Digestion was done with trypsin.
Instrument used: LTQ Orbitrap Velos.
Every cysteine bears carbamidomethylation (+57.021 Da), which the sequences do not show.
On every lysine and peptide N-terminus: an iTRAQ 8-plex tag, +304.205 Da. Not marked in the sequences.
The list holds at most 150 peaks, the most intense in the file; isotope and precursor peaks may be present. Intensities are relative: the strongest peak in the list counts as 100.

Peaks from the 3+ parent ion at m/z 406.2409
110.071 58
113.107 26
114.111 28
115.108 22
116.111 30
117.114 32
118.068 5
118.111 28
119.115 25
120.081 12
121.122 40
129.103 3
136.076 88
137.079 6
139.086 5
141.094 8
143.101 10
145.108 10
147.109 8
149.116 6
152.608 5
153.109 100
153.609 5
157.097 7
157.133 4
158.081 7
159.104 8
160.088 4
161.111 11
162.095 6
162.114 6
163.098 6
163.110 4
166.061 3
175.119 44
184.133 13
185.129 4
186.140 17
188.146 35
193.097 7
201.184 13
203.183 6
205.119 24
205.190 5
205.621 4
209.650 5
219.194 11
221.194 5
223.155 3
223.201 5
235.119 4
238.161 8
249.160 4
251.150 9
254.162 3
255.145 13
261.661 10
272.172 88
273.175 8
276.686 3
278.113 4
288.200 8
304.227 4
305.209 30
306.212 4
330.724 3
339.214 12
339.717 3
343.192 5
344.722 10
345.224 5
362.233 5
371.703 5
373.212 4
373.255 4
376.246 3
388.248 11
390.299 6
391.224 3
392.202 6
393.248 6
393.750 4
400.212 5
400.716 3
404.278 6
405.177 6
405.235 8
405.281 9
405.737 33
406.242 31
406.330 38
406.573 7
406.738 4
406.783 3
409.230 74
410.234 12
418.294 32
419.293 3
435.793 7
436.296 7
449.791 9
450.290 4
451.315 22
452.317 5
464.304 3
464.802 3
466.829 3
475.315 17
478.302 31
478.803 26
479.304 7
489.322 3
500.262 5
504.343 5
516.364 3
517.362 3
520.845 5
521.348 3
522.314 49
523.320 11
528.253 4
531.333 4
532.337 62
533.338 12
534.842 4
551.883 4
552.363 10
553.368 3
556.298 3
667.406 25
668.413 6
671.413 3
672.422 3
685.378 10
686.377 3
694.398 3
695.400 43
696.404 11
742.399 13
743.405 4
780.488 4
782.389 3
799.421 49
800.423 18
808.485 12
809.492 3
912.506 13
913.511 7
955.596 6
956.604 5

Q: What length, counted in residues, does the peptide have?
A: It contains 8 residues.

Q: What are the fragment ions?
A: 175.12 is y1 +R, 272.17 is y2 +P, 409.23 is y3 +H, 205.12 is y3 2+, 522.31 is y4 +L, 261.66 is y4 2+, 685.38 is y5 +Y, 343.19 is y5 2+, 742.40 is y6 +G, 371.70 is y6 2+, 799.42 is y7 +G, 400.21 is y7 2+, 418.29 is b1 +L, 475.32 is b2 +G, 532.34 is b3 +G, 695.40 is b4 +Y, 808.49 is b5 +L, 254.16 is y2-H2O, 255.15 is y2-NH3, 392.20 is y3-NH3, 782.39 is y7-NH3, 390.30 is a1, 504.34 is a3, 667.41 is a4, 780.49 is a5, 406.24 is prec 3+, 223.16 is internal LH-CO, 235.12 is internal HP, 251.15 is internal LH, 278.11 is internal GGY, 110.07 is immonium H, 136.08 is immonium Y, 113.11 is reporter, 114.11 is reporter, 115.11 is reporter, 116.11 is reporter, 117.11 is reporter, 118.11 is reporter, 119.12 is reporter, 121.12 is reporter, 137.08 is immonium Y isotope, 205.62 is y3 2+ isotope, 273.18 is y2 isotope, 400.72 is y7 2+ isotope, 406.57 is prec 3+ isotope, 410.23 is y3 isotope, 523.32 is y4 isotope, 533.34 is b3 isotope, 668.41 is a4 isotope, 686.38 is y5 isotope, 696.40 is b4 isotope, 743.41 is y6 isotope, 800.42 is y7 isotope, 809.49 is b5 isotope

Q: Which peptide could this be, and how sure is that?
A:
1. LGGYLHPR (confidence 0.99)

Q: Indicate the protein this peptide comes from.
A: Uncharacterized protein (PTTT1_LOCUS36232, A0A8J9TAH5), residues 179 to 186.